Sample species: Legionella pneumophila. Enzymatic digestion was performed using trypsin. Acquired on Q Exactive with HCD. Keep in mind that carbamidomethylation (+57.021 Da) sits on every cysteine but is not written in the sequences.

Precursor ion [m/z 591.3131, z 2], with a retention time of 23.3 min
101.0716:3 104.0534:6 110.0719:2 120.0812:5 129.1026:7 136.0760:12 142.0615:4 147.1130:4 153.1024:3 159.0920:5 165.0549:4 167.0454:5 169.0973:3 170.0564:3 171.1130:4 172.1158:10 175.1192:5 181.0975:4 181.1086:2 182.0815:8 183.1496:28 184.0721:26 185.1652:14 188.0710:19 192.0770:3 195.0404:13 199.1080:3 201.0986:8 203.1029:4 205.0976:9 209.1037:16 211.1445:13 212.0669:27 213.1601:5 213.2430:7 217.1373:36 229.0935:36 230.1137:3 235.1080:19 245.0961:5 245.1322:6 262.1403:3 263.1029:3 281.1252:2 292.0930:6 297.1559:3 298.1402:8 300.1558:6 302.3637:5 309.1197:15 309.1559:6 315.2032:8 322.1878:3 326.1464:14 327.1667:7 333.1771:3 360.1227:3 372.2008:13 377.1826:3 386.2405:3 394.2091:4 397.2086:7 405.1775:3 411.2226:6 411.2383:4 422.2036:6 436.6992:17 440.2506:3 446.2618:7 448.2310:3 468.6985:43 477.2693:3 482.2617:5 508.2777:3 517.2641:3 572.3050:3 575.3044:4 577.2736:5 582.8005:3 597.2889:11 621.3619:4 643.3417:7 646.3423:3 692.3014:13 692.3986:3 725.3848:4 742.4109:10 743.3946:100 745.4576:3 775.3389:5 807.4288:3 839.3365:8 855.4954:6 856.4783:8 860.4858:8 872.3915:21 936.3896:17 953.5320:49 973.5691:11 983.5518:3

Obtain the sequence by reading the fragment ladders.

At charge 2+, a precursor m/z of 591.3131 gives a neutral mass of 1180.612 Da.

y ladder as read from the C-terminus, with water plus a proton (19.018) as the base:
y1 147.1130: +128.0952 = K
y2 262.1403: +115.0273 = D
y3 333.1771: +71.0368 = A
y4 446.2618: +113.0847 = L/I
y5 575.3044: +129.0426 = E
y6 646.3423: +71.0379 = A
y7 743.3946: +97.0523 = P
y8 856.4783: +113.0837 = L/I
y9 953.5320: +97.0537 = P
Delta mass, final y ion to intact peptide (MH+): 228.09 = a gap that may be M + P, or N + N (this step gives no order)

b ladder, read from the N-terminal end, beginning with a proton (1.007):
b2 229.0935: +228.0862 = a gap that may be M + P, or N + N (this step gives no order)
b3 326.1464: +97.0529 = P

Reading, N- to C-terminus: [228.0862]PLPAELADK (unresolved stretches are given as masses). L stands for leucine or isoleucine, which have the same mass.

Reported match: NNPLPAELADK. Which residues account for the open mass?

228.0862: NN, 228.086 by calculation
Calculated mass 1180.609 Da; observed 1180.612 Da.

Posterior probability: 99%
Fragment ions: y1 (147.1130); y2 (262.1403); y3 (333.1771); y4 (446.2618); y5 (575.3044); y6 (646.3423); y7 (743.3946); y7++ (372.2008); y8 (856.4783); y9 (953.5320); y9++ (477.2693); b2 (229.0935); b3 (326.1464); y1-H2O (129.1026); y7-H2O (725.3848); b2-NH3 (212.0669); b3-NH3 (309.1197); b4-NH3 (422.2036); a2 (201.0986); parent-NH3++ (582.8005); int PAE (298.1402); int LAD (300.1558); int LPAE (411.2226); int PAELA (482.2617); int PLPAE (508.2777); int PAELAD (597.2889); int PLPAEL (621.3619)